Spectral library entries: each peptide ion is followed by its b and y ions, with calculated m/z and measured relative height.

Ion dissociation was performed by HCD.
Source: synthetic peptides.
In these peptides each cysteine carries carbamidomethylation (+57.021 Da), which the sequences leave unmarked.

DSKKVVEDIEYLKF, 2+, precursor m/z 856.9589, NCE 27
294.1812 | 1000 [y2]
331.1612 | 125 [b3]
407.2653 | 188 [y3]
459.2562 | 375 [b4]
558.3246 | 562 [b5]
570.3286 | 250 [y4]
572.2982 | 188 [b10^2]
653.8299 | 438 [b11^2]
657.3930 | 312 [b6]
691.8820 | 125 [y11^2]
699.3712 | 188 [y5]
710.3719 | 250 [b12^2]
755.9294 | 188 [y12^2]
774.4194 | 750 [b13^2]
786.4356 | 188 [b7]
799.4454 | 562 [y13^2]
812.4553 | 250 [y6]
901.4625 | 188 [b8]
927.4822 | 188 [y7]
1014.5466 | 188 [b9]
1056.5248 | 250 [y8]
1143.5892 | 250 [b10]
1155.5933 | 500 [y9]
1254.6616 | 438 [y10]
1306.6525 | 312 [b11]
1382.7566 | 125 [y11]
1419.7366 | 438 [b12]

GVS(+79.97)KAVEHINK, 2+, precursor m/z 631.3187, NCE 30
147.1128 | 310 [y1]
157.0972 | 90 [b2]
261.1557 | 1000 [y2]
324.0955 | 80 [b3]
374.2398 | 290 [y3]
452.1905 | 70 [b4]
469.7745 | 280 [y8^2]
511.2987 | 400 [y4]
523.2276 | 70 [b5]
553.2737 | 140 [y9^2]
558.2659 | 140 [b10^2]
640.3413 | 390 [y5]
739.4097 | 460 [y6]
751.3386 | 80 [b7]
810.4468 | 960 [y7]
888.3975 | 90 [b8]
938.5418 | 210 [y8]
1001.4816 | 100 [b9]

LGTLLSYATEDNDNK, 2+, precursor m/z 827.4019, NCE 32
147.1128 | 40 [y1]
171.1128 | 120 [b2]
261.1557 | 220 [y2]
272.1605 | 720 [b3]
376.1827 | 80 [y3]
385.2445 | 320 [b4]
490.2256 | 300 [y4]
498.3286 | 50 [b5]
585.3607 | 20 [b6]
605.2526 | 270 [y5]
734.2952 | 190 [y6]
835.3428 | 410 [y7]
906.3799 | 520 [y8]
1069.4432 | 410 [y9]
1156.4753 | 1000 [y10]
1269.5593 | 390 [y11]
1382.6434 | 60 [y12]
1540.7125 | 30 [y14]

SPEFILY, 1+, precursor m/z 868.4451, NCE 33
182.0812 | 30 [y1]
185.0921 | 220 [b2]
295.1652 | 170 [y2]
314.1347 | 860 [b3]
461.2031 | 1000 [b4]
555.3177 | 140 [y4]
574.2871 | 440 [b5]
687.3712 | 80 [b6]

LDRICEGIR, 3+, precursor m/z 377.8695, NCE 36
175.1190 | 1000 [y1]
229.1183 | 30 [b2]
288.2030 | 70 [y2]
345.2245 | 730 [y3]
385.2194 | 390 [b3]
452.2451 | 600 [y7^2]
474.2671 | 400 [y4]
479.2448 | 60 [b8^2]
498.3035 | 60 [b4]
509.7585 | 850 [y8^2]
634.2977 | 630 [y5]
658.3341 | 20 [b5]
747.3818 | 390 [y6]
844.3982 | 100 [b7]

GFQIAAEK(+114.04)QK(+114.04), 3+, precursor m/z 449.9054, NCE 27
205.0972 | 860 [b2]
261.1557 | 1000 [y1]
316.1797 | 60 [y3^2]
333.1557 | 900 [b3]
380.7010 | 70 [y4^2]
389.2143 | 520 [y2]
416.2196 | 290 [y5^2]
446.2398 | 180 [b4]
451.7382 | 330 [y6^2]
508.2802 | 210 [y7^2]
572.3094 | 120 [y8^2]
588.3140 | 120 [b6]
631.3522 | 810 [y3]
760.3948 | 430 [y4]
831.4319 | 630 [y5]
902.4690 | 710 [y6]
1015.5531 | 30 [y7]

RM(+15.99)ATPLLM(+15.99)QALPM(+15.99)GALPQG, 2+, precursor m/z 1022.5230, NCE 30
204.0979 | 90 [y2]
301.1506 | 1000 [y3]
304.1438 | 10 [b2]
414.2347 | 110 [y4]
476.2286 | 80 [b4]
537.7754 | 20 [b9^2]
573.2814 | 70 [b5]
629.8359 | 20 [b11^2]
686.3654 | 30 [b6]
780.3907 | 20 [b14^2]
786.3815 | 220 [y8]
799.4495 | 60 [b7]
815.9093 | 40 [b15^2]
899.4655 | 20 [y9]
946.4849 | 20 [b8]
1074.5435 | 10 [b9]
1145.5806 | 40 [b10]
1258.6647 | 300 [b11]
1502.7528 | 10 [b13]
1630.8114 | 10 [b15]
1743.8954 | 50 [b16]

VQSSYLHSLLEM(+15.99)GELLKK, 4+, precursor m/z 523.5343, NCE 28
147.1128 | 90 [y1]
228.1343 | 380 [b2]
251.1916 | 20 [y4^2]
275.2078 | 80 [y2]
315.1663 | 30 [b3]
344.2236 | 30 [y6^2]
388.2918 | 70 [y3]
417.7413 | 140 [y7^2]
471.9305 | 50 [y12^3]
482.2626 | 70 [y8^2]
501.3759 | 150 [y4]
508.2640 | 20 [b9^2]
509.6252 | 30 [y13^3]
538.8046 | 60 [y9^2]
563.9797 | 90 [y14^3]
564.8060 | 20 [b10^2]
592.9904 | 120 [y15^3]
595.3467 | 60 [y10^2]
622.0010 | 1000 [y16^3]
629.3273 | 40 [b11^2]
630.4185 | 40 [y5]
638.8627 | 150 [y11^2]
664.6872 | 60 [y17^3]
687.4399 | 260 [y6]
707.3922 | 270 [y12^2]
763.9342 | 130 [y13^2]
795.8771 | 10 [b14^2]
834.4753 | 120 [y7]
845.4658 | 120 [y14^2]
888.9819 | 60 [y15^2]
932.4979 | 40 [y16^2]
963.5179 | 90 [y8]
1076.6021 | 30 [y9]
1276.7181 | 20 [y11]

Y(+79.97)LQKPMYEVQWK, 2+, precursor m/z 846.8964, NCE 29
147.1128 | 80 [y1]
333.1921 | 260 [y2]
357.1210 | 190 [b2]
461.2507 | 100 [y3]
485.1796 | 190 [b3]
540.7628 | 10 [y8^2]
560.3191 | 100 [y4]
567.2405 | 30 [b8^2]
604.8102 | 80 [y9^2]
613.2745 | 40 [b4]
616.7747 | 10 [b9^2]
668.8395 | 50 [y10^2]
689.3617 | 60 [y5]
710.3273 | 10 [b5]
725.3816 | 30 [y11^2]
773.8436 | 20 [b11^2]
841.3678 | 50 [b6]
852.4250 | 60 [y6]
983.4655 | 30 [y7]
1004.4311 | 50 [b7]
1080.5183 | 1000 [y8]
1133.4738 | 100 [b8]
1208.6133 | 180 [y9]
1232.5421 | 100 [b9]
1336.6719 | 20 [y10]
1360.6007 | 170 [b10]
1546.6801 | 40 [b11]

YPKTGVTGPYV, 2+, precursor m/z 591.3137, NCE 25
118.0863 | 136 [y1]
261.1234 | 318 [b2]
281.1496 | 136 [y2]
378.2024 | 545 [y3]
389.2183 | 182 [b3]
402.7162 | 136 [b8^2]
435.2238 | 364 [y4]
451.2425 | 636 [b9^2]
490.2660 | 91 [b4]
509.7820 | 1000 [y10^2]
532.7742 | 818 [b10^2]
536.2715 | 318 [y5]
646.3559 | 409 [b6]
747.4036 | 318 [b7]
793.4091 | 91 [y8]
804.4250 | 682 [b8]
901.4778 | 91 [b9]
921.5040 | 227 [y9]
1018.5568 | 182 [y10]
1064.5411 | 227 [b10]

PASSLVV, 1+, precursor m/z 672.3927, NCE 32
169.0972 | 300 [b2]
217.1547 | 80 [y2]
256.1292 | 590 [b3]
343.1612 | 620 [b4]
456.2453 | 1000 [b5]
504.3028 | 10 [y5]
555.3137 | 470 [b6]